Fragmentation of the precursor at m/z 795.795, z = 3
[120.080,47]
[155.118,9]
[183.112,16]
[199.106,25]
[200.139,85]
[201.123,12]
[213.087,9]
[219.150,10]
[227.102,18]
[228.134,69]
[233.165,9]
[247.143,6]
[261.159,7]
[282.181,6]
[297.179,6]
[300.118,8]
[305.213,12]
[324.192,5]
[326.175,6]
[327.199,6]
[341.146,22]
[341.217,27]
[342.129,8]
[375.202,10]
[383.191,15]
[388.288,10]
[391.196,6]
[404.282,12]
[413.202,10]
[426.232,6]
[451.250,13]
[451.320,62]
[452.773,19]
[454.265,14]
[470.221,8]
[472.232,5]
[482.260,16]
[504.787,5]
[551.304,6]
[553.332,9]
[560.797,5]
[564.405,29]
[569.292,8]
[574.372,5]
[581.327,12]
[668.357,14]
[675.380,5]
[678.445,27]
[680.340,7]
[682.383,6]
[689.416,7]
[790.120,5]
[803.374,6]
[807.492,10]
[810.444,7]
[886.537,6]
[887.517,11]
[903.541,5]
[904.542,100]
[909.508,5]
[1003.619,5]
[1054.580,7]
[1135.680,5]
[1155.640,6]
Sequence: NLISPDLGVVFLNVPENLK[TMTpro], probability 0.99
Modifications: a TMTpro tag on K19
Monoisotopic mass: 2384.3640 Da
Bond coverage: 12 of 18
From protein: Microtubule-associated protein 1B (MAP1B, P46821)
Organism: Homo sapiens
Precursor neutral mass: 2384.363 Da
Residues whose order the peaks leave open: N1-L2, S4-G8, L12-N13
Fragment annotation:
m/z 120.080: imm. F
m/z 183.112: internal IS-H2O
m/z 199.106: internal PE-CO
m/z 200.139: a2
m/z 201.123: internal IS
m/z 213.087: internal PD
m/z 219.150: internal VF-CO
m/z 227.102: internal PE
m/z 228.134: b2
m/z 233.165: internal FL-CO
m/z 247.143: internal VF
m/z 261.159: internal FL
m/z 300.118: internal SPD
m/z 305.213: whole tag
m/z 324.192: b3-NH3
m/z 341.146: internal PEN
m/z 341.217: b3
m/z 375.202: internal FLN
m/z 383.191: internal PDLG
m/z 413.202: internal ISPD
m/z 451.320: y1
m/z 452.773: y5^2
m/z 482.260: internal PDLGV
m/z 564.405: y2
m/z 581.327: internal PDLGVV
m/z 678.445: y3
m/z 689.416: y9^2
m/z 790.120: precursor-NH3^3
m/z 807.492: y4
m/z 810.444: b8
m/z 886.537: y5-H2O
m/z 887.517: y5-NH3
m/z 904.542: y5
m/z 909.508: b9
m/z 1003.619: y6
m/z 1155.640: b11

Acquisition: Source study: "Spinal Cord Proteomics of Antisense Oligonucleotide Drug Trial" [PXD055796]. In terms of species, the sample is from Homo sapiens. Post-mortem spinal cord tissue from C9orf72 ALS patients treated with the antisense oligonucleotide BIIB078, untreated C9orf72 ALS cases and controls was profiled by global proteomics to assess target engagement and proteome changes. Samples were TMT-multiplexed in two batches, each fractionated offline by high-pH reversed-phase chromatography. Sample details: run type: fraction series; material: spinal cord tissue; extract: high-pH reversed-phase peptide fraction; fraction: 06. Digestion of the proteins employed trypsin. Fragmentation was carried out by HCD, with Orbitrap Astral as the instrument.